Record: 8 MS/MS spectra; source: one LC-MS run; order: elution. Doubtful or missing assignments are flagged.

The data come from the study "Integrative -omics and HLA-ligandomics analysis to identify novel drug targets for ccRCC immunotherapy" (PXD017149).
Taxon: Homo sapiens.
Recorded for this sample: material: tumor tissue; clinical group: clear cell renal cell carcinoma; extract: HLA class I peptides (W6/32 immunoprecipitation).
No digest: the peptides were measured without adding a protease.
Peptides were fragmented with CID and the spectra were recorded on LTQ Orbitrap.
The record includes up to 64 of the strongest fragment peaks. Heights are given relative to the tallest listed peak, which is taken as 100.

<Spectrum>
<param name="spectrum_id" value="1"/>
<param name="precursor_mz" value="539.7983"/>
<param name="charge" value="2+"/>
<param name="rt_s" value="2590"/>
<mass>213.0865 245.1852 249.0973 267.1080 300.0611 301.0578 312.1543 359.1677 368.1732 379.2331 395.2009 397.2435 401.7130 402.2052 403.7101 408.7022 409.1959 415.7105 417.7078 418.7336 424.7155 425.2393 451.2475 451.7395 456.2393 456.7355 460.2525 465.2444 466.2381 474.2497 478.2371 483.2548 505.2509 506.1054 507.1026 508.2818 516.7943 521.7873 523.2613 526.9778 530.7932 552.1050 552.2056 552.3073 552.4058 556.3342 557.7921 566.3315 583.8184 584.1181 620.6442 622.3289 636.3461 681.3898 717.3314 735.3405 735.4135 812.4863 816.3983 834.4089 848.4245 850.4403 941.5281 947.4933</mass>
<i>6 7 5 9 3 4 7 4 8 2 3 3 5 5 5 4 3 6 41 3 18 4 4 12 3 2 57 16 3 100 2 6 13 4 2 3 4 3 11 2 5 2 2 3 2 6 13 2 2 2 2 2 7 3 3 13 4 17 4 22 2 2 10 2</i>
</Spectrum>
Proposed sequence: HEKQPDVIL - 99%
Monoisotopic mass: 1077.5819 Da; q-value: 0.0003; Protein match: Utrophin (UTRN, P46939); Order not fixed by the main ion series: P5-D6
Annotated peaks: 245.1852 y2, 556.3342 y5, 812.4863 y7, 941.5281 y8, 267.1080 b2, 395.2009 b3, 523.2613 b4, 735.3405 b6, 368.1732 b6^2, 834.4089 b7, 417.7078 b7^2, 947.4933 b8, 474.2497 b8^2, 249.0973 b2-H2O, 505.2509 b4-H2O, 717.3314 b6-H2O, 359.1677 b6-H2O^2, 816.3983 b7-H2O, 408.7022 b7-H2O^2, 409.1959 b7-NH3^2, 465.2444 b8-H2O^2, 530.7932 precursor-H2O^2, 213.0865 int(PD), 312.1543 int(PDV), 425.2393 int(PDVI), 483.2548 int(EKQP)

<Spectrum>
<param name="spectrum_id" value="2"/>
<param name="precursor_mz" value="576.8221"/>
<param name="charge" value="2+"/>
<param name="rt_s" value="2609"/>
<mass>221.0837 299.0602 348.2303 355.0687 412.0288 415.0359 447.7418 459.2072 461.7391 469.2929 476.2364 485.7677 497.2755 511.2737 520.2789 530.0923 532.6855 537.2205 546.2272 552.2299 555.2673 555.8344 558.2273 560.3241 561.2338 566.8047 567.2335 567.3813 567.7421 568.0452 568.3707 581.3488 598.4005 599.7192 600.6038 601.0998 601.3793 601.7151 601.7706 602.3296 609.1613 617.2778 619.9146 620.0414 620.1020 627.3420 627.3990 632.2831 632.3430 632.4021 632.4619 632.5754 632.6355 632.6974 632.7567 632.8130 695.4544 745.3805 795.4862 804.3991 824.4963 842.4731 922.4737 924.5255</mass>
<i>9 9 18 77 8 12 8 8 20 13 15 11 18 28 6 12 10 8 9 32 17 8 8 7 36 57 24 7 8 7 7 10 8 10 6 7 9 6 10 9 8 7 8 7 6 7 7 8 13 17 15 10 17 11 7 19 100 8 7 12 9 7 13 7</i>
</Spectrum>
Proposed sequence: VEETIGRHVL - 90%
Monoisotopic mass: 1151.6299 Da; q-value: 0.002; Protein match: A-kinase anchor protein 9 (AKAP9, Q99996); Order not fixed by the main ion series: V1-E2, G6-H8
Annotated peaks: 581.3488 y5, 795.4862 y7, 924.5255 y8, 459.2072 b4, 922.4737 b8, 461.7391 b8^2, 511.2737 b9^2

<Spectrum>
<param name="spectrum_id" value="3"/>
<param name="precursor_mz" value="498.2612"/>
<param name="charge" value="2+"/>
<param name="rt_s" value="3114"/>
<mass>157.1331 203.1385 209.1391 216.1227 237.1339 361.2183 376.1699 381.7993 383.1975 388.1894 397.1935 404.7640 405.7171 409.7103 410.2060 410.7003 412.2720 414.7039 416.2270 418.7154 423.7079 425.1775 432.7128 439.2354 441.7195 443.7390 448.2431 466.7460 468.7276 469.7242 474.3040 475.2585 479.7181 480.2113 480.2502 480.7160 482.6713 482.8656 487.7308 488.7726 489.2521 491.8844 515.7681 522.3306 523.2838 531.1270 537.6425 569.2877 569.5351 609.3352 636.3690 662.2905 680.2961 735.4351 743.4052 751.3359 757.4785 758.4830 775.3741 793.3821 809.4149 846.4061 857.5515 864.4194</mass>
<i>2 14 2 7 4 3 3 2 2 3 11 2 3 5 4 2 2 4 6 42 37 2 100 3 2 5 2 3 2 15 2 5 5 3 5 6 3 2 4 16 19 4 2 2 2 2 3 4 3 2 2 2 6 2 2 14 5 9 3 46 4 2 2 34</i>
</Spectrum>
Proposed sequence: GEHTPSALAI - 85%
Monoisotopic mass: 994.5084 Da; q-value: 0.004; Protein match: Fructose-bisphosphate aldolase A (ALDOA, P04075); Order not fixed by the main ion series: G1-T4, P5-A7
Annotated peaks: 203.1385 y2, 425.1775 b4, 680.2961 b7, 793.3821 b8, 397.1935 b8^2, 864.4194 b9, 432.7128 b9^2, 662.2905 b7-H2O, 775.3741 b8-H2O, 388.1894 b8-H2O^2, 846.4061 b9-H2O, 423.7079 b9-H2O^2, 489.2521 precursor-H2O^2

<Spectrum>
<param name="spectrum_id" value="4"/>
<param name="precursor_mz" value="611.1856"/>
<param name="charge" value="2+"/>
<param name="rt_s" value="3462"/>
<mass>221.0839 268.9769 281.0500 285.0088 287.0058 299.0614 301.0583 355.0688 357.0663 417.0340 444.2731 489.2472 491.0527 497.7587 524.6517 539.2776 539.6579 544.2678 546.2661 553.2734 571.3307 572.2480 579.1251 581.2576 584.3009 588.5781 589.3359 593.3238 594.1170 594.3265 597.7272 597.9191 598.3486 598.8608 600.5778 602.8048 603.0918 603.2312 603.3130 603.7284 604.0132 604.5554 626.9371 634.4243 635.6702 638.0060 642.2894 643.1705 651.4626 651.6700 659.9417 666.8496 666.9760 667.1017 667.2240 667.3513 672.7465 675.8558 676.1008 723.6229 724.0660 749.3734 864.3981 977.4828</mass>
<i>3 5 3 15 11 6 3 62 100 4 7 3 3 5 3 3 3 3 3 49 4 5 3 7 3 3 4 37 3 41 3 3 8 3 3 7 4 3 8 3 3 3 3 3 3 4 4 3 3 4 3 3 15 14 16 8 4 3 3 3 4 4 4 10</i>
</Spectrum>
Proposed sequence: unidentified

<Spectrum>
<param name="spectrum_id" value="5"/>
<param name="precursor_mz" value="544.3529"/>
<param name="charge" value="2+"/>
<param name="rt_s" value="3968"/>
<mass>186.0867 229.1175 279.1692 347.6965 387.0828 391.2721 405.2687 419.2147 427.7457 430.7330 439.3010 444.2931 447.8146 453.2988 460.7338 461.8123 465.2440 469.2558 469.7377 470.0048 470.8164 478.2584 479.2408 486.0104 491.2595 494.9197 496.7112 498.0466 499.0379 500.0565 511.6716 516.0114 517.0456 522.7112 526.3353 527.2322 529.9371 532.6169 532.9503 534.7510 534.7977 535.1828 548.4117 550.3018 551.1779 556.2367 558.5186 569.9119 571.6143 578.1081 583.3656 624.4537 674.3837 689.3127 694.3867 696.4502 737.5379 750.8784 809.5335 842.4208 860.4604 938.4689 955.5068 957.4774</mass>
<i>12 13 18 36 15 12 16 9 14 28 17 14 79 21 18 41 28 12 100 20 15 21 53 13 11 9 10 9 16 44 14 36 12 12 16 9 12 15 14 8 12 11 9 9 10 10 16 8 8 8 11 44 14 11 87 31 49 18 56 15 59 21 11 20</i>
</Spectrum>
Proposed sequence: GQIRKLLLF - 90%
Monoisotopic mass: 1086.6913 Da; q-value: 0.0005; Protein match: 17S U2 SnRNP complex component HTATSF1 (HTATSF1, O43719); Order not fixed by the main ion series: G1-Q2, I3-K5
Annotated peaks: 279.1692 y2, 186.0867 b2, 583.3656 b5, 696.4502 b6, 809.5335 b7, 405.2687 b7^2, 461.8123 b8^2, 453.2988 b8-NH3^2

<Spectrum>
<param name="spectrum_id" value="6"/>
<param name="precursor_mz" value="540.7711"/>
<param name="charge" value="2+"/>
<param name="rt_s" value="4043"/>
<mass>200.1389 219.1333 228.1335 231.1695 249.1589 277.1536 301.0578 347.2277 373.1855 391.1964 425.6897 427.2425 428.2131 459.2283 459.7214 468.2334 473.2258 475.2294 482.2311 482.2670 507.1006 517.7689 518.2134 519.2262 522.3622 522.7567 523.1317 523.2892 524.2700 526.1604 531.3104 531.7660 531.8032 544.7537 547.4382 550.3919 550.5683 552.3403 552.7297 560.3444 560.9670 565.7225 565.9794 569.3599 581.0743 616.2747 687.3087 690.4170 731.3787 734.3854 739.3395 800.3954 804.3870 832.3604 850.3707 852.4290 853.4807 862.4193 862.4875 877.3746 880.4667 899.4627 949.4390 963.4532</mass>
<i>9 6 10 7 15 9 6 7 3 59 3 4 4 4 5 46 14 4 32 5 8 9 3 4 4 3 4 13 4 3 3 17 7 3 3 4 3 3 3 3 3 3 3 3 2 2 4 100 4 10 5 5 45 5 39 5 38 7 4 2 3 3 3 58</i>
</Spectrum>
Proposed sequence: YLSDHSFLV - 98%
Monoisotopic mass: 1079.5288 Da; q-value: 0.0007; Protein match: von Willebrand factor (VWF, P04275); Order not fixed by the main ion series: Y1-L2, S3-H5, S6-F7
Annotated peaks: 231.1695 y2, 804.3870 y7, 277.1536 b2, 616.2747 b5, 850.3707 b7, 425.6897 b7^2, 963.4532 b8, 482.2311 b8^2, 899.4627 y8-H2O, 832.3604 b7-H2O, 473.2258 b8-H2O^2, 249.1589 a2, 531.7660 precursor-H2O^2
Probable co-eluting peptide: NLYPFVKTV, 2+, precursor 540.81. Ions: 219.1333 y2, 228.1335 b2, 347.2277 y3, 391.1964 b3, 690.4170 y6, 734.3854 b6, 853.4807 y7

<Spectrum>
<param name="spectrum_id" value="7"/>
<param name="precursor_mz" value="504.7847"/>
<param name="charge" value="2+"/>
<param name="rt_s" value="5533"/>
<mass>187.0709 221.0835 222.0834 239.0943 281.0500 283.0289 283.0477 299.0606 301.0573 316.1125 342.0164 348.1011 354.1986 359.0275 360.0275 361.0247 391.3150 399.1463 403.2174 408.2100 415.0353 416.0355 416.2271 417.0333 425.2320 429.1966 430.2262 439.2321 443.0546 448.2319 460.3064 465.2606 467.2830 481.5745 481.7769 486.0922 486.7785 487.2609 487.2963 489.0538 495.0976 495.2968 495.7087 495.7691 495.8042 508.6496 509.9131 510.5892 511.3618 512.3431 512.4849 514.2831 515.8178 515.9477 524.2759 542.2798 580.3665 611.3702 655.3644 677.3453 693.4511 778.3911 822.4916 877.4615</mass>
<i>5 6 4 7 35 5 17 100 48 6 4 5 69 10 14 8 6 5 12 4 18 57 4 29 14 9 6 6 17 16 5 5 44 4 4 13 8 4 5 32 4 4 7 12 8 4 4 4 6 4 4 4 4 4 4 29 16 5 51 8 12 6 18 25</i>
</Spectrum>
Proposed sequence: DAYLITTVL - 40%
Annotated peaks: 822.4916 y7, 187.0709 b2, 677.3453 b6, 778.3911 b7, 877.4615 b8

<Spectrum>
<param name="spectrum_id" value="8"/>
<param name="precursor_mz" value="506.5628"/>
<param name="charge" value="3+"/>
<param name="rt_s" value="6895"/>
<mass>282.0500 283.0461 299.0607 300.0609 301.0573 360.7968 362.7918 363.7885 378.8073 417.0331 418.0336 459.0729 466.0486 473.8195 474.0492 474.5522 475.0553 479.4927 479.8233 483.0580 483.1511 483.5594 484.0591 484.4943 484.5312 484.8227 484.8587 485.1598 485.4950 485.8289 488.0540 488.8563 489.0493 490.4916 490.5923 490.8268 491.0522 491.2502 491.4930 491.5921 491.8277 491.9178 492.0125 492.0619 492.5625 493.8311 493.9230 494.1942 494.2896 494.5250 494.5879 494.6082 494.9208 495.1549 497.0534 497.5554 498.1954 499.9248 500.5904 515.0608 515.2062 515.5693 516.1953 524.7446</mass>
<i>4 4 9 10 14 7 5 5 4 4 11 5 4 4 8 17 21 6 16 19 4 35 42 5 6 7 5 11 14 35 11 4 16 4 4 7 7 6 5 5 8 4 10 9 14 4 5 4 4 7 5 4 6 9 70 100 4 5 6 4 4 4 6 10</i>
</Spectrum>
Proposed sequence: unassigned